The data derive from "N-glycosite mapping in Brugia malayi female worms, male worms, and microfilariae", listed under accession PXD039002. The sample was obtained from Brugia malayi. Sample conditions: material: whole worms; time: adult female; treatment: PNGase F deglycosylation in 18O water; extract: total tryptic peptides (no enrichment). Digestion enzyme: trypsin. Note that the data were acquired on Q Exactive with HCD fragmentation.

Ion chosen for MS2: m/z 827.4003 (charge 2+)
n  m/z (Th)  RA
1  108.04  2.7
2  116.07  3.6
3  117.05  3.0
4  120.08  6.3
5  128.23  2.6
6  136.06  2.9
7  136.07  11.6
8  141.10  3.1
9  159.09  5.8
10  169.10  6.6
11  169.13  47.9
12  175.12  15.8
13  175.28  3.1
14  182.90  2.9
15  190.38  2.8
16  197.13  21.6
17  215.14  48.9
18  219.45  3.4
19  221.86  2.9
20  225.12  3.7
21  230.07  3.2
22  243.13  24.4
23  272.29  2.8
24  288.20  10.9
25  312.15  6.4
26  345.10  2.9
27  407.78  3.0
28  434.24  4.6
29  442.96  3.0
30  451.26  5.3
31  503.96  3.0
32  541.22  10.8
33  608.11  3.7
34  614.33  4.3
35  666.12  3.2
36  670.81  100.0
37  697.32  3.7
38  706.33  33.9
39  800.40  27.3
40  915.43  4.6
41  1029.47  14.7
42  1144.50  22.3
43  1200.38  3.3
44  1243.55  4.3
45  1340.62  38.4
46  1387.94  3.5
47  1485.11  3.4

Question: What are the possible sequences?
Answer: ELAPVDNDWYYIR
Match probability: 99%

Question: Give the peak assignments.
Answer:
175.12	y1 +R
288.20	y2 +I
451.26	y3 +Y
614.33	y4 +Y
800.40	y5 +W
915.43	y6 +D
1029.47	y7 +N
1144.50	y8 +D
1340.62	y10 +PV
670.81	y10(2+)
706.33	y11(2+) +A
243.13	b2 +EL
434.24	y3-NH3
697.32	y11-H2O(2+)
225.12	b2-H2O
215.14	a2
141.10	internal AP-CO
169.10	internal AP
169.13	internal PV-CO
197.13	internal PV
230.07	internal DN
312.15	internal PVD
345.10	internal DND
541.22	internal PVDND
136.07	Y immonium
159.09	W immonium

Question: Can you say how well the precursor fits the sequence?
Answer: Calculated m/z: 827.3990; error: +1.6 ppm.

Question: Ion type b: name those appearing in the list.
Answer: b2.

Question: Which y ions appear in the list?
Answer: y1, y2, y3, y4, y5, y6, y7, y8, y10 and y11.

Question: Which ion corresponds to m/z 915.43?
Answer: Peak at m/z 915.43, assigned y6: the last 6 residues (DWYYIR), charge 1+.